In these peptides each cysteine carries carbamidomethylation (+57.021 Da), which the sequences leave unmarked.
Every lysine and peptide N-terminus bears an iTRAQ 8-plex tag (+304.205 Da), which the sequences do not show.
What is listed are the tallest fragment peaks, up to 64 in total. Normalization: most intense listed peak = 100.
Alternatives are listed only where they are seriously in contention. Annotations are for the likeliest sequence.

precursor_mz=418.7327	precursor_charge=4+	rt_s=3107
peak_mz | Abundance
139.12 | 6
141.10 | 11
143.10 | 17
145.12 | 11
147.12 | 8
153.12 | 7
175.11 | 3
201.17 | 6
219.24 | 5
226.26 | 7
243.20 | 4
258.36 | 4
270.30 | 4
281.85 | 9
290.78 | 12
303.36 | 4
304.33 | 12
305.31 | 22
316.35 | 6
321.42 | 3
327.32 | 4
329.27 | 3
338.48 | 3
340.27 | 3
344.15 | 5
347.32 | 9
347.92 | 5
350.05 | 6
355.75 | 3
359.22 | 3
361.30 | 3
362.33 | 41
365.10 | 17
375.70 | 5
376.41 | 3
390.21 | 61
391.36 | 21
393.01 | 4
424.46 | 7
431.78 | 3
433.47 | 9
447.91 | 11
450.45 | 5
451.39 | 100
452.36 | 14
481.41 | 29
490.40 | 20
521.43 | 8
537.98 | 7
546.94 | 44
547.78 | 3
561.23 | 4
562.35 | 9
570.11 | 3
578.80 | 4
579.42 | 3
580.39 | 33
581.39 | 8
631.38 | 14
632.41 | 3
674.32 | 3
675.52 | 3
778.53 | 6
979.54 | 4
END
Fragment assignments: y1 451.39, y2 580.39, y2^2 290.78, y3^2 347.32, y5^2 447.91, y6^2 521.43, b1 362.33, b4 631.38, b5 778.53, b6^2 433.47, b7 979.54, b7^2 490.40, b8^2 546.94, y2-H2O 562.35, b7-H2O^2 481.41, y1 isotope 452.36, y2 isotope 581.39, b4 isotope 632.41
Possible identities:
1. GGPDFSNLEK (confident, 99%)
Precursor error: -4.3 ppm | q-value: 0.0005 | Precursor neutral mass: 1670.902 Da | Order taken from the database: G2-D4

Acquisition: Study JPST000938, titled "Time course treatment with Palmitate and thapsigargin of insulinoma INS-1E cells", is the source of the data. This one is from Rattus rattus. Experimental condition: material: INS-1E insulinoma cells; strain: INS-1E. Digestion was done with trypsin. These are CID spectra acquired on LTQ Orbitrap Velos. Fragments were measured at unit resolution, so match them within 0.5 m/z.